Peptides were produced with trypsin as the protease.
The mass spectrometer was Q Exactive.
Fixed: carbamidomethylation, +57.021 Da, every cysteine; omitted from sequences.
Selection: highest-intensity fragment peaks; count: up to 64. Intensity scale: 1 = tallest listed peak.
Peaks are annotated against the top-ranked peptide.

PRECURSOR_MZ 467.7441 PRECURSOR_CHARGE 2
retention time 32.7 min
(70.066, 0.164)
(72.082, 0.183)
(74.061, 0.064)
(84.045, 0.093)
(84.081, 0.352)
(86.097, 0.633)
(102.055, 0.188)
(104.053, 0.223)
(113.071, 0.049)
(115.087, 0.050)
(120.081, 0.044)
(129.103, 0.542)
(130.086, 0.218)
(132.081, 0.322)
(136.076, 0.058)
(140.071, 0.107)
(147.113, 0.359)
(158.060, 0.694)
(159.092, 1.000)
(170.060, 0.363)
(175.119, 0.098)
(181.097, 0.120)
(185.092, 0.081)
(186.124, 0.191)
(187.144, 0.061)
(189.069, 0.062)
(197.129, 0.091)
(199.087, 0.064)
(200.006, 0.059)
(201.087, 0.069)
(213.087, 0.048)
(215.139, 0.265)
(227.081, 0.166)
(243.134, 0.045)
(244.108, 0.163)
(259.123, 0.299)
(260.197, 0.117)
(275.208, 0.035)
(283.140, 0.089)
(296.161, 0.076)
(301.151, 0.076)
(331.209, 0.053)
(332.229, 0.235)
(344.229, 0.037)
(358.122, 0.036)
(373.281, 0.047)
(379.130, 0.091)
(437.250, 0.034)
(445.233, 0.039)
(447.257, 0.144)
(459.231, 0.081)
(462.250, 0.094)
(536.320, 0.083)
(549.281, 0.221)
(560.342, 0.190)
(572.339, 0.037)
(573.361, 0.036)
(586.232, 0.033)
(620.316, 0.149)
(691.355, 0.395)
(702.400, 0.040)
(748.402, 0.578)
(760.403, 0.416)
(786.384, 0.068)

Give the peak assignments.
* 147.113 = y(1) +K
* 275.208 = y(2) +K
* 332.229 = y(3) +G
* 447.257 = y(4) +D
* 560.342 = y(5) +L
* 748.402 = y(7) +GM
* 244.108 = b(2) +WG
* 129.103 = y(1)-H2O
* 130.086 = y(1)-NH3
* 459.231 = prec-NH3++
* 301.151 = internal DGK
* 84.081 = immonium K-NH3
* 86.097 = immonium L/I
* 104.053 = immonium M
* 159.092 = immonium W

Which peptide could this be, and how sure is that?
1) WGMLDGKK (prob. 99%)